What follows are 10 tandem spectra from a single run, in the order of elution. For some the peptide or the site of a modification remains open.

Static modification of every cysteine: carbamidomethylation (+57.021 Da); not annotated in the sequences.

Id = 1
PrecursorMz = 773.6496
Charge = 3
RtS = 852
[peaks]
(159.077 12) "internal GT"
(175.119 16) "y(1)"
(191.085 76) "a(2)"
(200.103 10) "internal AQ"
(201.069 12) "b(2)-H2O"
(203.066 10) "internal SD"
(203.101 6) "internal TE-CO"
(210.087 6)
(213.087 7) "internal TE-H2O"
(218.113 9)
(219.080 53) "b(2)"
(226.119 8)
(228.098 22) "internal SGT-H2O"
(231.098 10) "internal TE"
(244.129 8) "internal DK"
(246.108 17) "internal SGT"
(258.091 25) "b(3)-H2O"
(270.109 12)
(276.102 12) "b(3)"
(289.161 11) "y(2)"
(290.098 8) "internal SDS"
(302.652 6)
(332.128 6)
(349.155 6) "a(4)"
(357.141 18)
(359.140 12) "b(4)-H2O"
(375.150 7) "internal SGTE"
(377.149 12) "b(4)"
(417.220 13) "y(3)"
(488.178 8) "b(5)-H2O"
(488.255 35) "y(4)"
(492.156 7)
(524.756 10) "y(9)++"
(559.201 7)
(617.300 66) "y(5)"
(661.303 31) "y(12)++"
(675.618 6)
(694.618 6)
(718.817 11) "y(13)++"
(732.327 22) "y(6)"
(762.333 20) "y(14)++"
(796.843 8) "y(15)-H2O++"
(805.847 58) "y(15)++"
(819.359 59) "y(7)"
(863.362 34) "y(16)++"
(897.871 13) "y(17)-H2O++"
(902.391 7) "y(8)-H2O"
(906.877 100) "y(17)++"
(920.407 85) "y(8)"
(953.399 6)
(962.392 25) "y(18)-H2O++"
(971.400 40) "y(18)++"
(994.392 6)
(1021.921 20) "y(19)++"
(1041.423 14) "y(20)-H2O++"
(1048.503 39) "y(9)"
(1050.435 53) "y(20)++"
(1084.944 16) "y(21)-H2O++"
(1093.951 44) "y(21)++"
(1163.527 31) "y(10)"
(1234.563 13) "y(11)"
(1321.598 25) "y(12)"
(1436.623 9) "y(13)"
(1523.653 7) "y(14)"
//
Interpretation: MSGTESDSSDSADKTSDEAQNR isolated at M+1 99%
Intensity explained: 93%

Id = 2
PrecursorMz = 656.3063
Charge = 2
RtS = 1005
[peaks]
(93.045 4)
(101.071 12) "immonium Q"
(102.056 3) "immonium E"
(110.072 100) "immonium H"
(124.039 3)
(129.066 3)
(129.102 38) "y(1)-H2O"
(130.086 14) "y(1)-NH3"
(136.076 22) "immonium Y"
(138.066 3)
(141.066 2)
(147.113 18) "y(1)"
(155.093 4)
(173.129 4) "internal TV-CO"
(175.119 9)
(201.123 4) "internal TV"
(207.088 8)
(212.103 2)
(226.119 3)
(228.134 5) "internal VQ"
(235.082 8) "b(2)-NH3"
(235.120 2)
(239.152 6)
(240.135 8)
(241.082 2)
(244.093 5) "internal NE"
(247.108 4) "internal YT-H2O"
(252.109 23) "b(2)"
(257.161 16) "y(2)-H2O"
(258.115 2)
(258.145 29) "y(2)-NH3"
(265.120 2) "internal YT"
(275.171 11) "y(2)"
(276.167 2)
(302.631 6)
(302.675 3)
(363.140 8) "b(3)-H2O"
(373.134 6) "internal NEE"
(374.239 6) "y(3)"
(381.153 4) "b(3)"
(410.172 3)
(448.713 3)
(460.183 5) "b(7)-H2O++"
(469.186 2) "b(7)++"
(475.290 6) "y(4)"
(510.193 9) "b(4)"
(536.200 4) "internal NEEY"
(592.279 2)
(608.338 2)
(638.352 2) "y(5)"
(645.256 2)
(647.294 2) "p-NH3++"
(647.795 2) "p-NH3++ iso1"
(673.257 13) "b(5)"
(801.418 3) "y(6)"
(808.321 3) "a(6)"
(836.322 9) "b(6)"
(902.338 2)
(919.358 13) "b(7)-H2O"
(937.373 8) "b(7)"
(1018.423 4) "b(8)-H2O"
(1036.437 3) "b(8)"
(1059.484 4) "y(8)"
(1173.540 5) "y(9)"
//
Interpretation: HNEEYYTVQK isolated at M+1 99%
Intensity explained: 83%

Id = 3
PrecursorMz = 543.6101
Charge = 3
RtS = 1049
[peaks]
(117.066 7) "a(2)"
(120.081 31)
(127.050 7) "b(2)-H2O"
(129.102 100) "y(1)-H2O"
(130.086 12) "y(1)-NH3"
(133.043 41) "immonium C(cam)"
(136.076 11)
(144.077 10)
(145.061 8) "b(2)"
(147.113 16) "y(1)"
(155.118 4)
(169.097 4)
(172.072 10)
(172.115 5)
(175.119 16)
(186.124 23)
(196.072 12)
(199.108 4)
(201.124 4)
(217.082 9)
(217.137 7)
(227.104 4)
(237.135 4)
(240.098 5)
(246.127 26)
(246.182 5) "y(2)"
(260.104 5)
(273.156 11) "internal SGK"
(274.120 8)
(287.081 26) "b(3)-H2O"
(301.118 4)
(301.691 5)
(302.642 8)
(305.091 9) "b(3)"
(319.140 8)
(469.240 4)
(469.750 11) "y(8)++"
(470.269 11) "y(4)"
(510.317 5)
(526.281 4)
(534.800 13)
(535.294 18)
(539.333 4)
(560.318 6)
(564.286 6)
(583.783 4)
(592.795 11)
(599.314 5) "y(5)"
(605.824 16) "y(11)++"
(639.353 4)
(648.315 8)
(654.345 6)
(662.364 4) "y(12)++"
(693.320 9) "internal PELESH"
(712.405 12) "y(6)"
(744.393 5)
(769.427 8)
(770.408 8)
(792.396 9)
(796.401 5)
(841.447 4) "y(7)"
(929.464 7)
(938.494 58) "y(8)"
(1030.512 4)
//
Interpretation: GSCISGKPELESHVK isolated at M+1 99%
Intensity explained: 51%

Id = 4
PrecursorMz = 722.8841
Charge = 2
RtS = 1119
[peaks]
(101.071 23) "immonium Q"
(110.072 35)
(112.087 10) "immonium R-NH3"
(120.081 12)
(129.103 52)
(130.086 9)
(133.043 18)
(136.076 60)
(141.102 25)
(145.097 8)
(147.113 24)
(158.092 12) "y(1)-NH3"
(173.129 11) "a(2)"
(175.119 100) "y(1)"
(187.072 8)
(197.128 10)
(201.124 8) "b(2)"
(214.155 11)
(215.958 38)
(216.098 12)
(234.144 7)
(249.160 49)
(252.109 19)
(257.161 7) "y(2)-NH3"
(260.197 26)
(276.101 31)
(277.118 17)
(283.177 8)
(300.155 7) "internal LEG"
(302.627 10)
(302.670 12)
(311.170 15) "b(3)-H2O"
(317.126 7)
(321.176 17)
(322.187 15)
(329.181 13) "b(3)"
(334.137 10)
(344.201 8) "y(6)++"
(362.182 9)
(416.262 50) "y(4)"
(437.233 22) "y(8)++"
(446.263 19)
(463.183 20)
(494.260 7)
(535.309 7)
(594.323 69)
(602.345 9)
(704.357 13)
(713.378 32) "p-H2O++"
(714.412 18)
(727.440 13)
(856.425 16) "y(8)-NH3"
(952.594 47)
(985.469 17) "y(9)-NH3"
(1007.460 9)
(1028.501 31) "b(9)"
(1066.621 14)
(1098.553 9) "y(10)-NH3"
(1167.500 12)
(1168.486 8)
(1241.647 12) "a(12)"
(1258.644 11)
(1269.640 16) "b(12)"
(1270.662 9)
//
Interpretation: ISQLEGERDAAVR isolated at M+1 99%
Intensity explained: 33%

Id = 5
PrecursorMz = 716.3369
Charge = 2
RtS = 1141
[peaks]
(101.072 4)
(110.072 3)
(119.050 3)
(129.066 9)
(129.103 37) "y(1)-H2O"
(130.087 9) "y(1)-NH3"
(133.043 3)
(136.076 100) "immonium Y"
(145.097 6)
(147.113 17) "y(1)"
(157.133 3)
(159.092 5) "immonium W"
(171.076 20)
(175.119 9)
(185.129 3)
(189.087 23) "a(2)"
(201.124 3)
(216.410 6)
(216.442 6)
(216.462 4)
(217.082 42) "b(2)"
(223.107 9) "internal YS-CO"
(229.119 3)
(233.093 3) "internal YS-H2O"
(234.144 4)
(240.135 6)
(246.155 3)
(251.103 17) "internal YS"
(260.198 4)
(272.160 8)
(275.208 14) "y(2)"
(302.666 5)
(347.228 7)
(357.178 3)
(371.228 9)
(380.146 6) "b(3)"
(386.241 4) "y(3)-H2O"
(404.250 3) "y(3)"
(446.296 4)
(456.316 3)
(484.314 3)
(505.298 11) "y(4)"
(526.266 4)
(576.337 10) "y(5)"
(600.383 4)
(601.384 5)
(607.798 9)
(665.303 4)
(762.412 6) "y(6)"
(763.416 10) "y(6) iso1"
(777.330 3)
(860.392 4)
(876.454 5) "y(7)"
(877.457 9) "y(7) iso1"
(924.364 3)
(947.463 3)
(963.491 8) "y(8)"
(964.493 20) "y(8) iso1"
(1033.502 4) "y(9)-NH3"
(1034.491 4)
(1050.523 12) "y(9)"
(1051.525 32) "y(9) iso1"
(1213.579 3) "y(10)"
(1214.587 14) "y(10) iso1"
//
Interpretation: TDYSSNWATEKK isolated at M+2 99%
Intensity explained: 70%

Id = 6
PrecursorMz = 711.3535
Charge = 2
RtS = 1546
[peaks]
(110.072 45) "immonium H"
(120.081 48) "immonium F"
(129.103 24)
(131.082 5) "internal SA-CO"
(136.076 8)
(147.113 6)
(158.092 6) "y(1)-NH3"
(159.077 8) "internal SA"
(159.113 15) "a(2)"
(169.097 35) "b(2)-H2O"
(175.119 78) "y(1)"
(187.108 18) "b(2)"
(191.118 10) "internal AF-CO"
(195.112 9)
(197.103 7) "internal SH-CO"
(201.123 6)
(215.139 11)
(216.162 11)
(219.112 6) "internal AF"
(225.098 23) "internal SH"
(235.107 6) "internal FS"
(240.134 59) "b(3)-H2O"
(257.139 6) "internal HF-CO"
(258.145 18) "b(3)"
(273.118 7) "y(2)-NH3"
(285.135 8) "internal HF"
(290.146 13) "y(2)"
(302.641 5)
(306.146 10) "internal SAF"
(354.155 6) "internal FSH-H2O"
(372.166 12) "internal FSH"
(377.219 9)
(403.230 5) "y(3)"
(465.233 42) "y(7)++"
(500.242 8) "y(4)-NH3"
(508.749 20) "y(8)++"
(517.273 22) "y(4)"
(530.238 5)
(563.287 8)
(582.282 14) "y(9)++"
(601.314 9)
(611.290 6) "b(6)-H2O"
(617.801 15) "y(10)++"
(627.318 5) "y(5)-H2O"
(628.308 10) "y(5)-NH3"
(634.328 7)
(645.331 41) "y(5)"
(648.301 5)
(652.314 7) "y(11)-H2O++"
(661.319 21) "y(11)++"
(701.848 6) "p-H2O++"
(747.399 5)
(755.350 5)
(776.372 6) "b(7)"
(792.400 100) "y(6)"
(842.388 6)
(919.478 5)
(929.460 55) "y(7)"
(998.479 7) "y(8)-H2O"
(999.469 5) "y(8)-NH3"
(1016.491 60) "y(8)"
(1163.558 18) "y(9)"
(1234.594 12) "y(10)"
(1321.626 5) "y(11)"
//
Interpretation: VSAFSHFQNIDR isolated at M+1 99%
Intensity explained: 87%

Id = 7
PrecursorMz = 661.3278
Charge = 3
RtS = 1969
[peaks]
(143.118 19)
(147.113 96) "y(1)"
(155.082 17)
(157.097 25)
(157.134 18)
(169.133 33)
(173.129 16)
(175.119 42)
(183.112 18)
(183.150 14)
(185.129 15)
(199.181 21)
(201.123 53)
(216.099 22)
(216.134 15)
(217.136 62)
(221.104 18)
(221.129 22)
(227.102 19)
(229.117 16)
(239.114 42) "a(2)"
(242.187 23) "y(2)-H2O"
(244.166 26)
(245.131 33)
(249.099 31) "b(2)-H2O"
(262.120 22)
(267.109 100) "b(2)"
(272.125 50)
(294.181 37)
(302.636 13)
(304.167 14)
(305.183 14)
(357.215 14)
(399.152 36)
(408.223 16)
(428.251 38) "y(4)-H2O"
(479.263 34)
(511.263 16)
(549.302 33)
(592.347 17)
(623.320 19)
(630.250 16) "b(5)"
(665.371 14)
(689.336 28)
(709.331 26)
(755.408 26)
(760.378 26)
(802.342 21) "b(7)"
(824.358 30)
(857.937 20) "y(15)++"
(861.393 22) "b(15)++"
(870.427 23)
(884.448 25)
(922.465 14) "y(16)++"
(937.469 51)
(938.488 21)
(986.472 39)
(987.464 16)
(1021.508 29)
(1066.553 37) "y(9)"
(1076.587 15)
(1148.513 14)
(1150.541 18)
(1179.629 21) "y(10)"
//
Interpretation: HETFDTALESFRTEGIK isolated at M+1 85%
Intensity explained: 28%

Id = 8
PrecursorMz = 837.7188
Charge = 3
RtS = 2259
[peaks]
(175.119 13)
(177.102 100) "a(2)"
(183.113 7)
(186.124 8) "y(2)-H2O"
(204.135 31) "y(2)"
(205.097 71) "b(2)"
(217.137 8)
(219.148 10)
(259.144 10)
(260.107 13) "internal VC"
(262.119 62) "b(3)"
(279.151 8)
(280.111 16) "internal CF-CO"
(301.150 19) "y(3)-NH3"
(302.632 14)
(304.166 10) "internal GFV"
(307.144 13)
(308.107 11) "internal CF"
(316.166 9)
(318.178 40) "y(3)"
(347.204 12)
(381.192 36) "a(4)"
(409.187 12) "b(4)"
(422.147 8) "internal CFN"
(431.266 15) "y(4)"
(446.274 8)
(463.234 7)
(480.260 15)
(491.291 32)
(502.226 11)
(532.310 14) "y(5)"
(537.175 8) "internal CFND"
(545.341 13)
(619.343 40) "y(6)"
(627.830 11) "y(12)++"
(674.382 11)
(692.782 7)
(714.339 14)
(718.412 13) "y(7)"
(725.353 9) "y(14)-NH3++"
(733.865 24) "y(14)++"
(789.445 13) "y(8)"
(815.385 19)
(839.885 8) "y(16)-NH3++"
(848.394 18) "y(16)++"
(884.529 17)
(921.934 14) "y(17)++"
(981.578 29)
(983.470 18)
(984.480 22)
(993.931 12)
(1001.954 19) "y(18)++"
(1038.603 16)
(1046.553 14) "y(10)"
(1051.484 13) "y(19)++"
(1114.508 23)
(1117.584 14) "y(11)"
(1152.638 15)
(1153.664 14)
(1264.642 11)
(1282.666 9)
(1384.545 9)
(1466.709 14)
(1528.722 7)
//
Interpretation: GFGFVCFNDPDHAEQAVSTLNGK isolated at M+1 99%
Intensity explained: 60%

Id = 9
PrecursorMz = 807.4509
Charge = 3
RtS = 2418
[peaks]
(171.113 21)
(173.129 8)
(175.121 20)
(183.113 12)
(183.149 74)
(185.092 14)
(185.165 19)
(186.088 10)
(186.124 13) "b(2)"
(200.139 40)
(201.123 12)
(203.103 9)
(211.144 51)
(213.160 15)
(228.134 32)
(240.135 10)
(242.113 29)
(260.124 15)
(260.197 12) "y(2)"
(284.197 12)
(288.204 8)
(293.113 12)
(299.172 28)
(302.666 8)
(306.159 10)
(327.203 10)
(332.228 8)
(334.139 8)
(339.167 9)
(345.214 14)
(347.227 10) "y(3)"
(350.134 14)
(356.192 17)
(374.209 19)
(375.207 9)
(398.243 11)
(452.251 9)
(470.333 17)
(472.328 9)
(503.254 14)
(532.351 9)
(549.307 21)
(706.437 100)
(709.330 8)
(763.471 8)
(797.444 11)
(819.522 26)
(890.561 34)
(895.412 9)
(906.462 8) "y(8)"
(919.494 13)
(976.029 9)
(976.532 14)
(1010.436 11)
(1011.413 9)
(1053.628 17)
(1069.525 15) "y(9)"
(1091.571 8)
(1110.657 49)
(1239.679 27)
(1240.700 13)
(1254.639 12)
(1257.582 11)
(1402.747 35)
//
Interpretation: GKGLLNAIVINEKYDAMEISLK isolated at M+1 55%

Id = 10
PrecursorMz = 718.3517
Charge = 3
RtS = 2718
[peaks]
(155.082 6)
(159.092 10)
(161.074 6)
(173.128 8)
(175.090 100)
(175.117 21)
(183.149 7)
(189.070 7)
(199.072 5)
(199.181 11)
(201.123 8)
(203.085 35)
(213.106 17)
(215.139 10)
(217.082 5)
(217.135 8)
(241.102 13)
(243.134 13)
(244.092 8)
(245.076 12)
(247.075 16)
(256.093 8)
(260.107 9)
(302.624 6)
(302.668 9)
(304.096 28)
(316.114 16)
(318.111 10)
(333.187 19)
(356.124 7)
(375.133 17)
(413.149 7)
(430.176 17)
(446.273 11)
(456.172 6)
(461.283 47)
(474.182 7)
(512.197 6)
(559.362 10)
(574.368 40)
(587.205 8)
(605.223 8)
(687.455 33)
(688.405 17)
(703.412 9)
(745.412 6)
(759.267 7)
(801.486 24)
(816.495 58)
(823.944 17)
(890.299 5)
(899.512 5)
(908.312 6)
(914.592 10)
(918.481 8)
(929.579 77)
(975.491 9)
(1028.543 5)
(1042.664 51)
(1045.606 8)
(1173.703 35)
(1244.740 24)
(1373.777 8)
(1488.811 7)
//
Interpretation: unidentified

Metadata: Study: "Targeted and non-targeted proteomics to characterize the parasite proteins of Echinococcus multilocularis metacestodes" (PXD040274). Taxon: Echinococcus multilocularis. The digestion used trypsin. The peptide ions were fragmented by HCD.